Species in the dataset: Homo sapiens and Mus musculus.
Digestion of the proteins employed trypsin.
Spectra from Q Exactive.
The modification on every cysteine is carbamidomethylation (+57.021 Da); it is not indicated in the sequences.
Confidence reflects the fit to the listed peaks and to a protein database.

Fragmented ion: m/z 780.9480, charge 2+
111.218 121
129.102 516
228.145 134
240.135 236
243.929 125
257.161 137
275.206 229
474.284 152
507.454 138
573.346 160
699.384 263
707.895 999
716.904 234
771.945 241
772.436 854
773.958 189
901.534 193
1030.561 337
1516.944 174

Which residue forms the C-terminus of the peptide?
K (lysine).

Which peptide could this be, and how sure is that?
1. ARFVVEKAEQQKK: 99%

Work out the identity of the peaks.
129.10 [y1-H2O+] | 228.15 [b2+] | 257.16 [internal-QK] | 275.21 [y2+] | 474.28 [b4+] | 573.35 [b5+] | 699.38 [b12-NH3++] | 707.90 [b12++] | 771.95 [p-H2O++] | 772.44 [p-NH3++] | 901.53 [b8+] | 1030.56 [b9+]

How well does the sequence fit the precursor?
The theoretical m/z is 780.9465, which gives an error of +2.0 ppm.

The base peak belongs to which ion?
The peak at m/z 707.895 is the ion b12++, which here means the first 12 residues (ARFVVEKAEQQK), charge 2+.